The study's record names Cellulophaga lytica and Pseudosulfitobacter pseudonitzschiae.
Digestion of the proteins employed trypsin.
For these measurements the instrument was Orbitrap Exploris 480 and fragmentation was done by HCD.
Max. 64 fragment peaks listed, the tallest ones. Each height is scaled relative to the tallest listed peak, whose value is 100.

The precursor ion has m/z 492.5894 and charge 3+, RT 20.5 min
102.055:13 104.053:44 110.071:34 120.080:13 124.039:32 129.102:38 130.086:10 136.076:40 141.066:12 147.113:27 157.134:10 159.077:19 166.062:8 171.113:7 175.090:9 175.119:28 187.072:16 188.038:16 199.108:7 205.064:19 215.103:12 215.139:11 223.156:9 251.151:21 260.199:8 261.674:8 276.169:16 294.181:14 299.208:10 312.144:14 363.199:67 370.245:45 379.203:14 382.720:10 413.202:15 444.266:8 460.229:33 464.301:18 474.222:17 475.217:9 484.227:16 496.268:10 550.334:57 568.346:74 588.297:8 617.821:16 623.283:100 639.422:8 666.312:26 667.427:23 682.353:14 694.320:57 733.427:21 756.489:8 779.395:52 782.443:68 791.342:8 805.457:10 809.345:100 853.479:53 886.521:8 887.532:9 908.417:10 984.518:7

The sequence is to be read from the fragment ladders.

From precursor m/z 492.5894 and charge 3+, the neutral mass comes to 1474.746 Da.

Series: y; read from: C-terminus; start: water plus a proton (19.018):
y1 175.119: +156.101 = R
y2 276.169: +101.050 = T
y3 363.199: +87.030 = S
y5 623.283: +260.084 = a mass that would fit E + M
y6 694.320: +71.037 = A
y7 809.345: +115.025 = D
y8 908.417: +99.072 = V
Step from the last y ion to MH+: 567.34 = a gap, not read here

The b ions, taken from the N-terminus, build up from a proton (1.007):
b 299.208: +298.201 = a gap, not read here
b 370.245: +71.037 = A
b 568.346: +198.101 = a mass that would fit P + T
b 782.443: +214.097 = a mass that would fit D + V
b 853.479: +71.036 = A
b 984.518: +131.039 = M

The complement of y 363.199 lies 129.04 from b 984.518: E

So far the sequence reads [298.201]A[198.101]VDAMESTR, with masses in place of the unread parts.

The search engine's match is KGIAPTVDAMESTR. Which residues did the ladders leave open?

Gap 298.201 -> KGI (298.200)
Gap 198.101 -> PT (198.100)
Whole peptide: calculated 1474.745 Da, measured 1474.746.

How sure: secure
Explained peaks: 623.283: y(5); 809.345: y(7); 568.346: b(6); 782.443: b(8); 363.199: y(3); 694.320: y(6); 550.334: b(6)-H2O; 853.479: b(9); 370.245: b(4); 104.053: imm(M); 175.119: y(1); 159.077: DA-CO internal; 276.169: y(2); 187.072: DA internal; 413.202: PTVD internal; 312.144: y(5)^2; 102.055: imm(E); 215.103: VD internal; 382.720: b(8)-H2O^2; 299.208: b(3); 908.417: y(8); 475.217: y(4)-NH3; 791.342: y(7)-H2O; 171.113: GI internal; 199.108: PT internal; 984.518: b(10)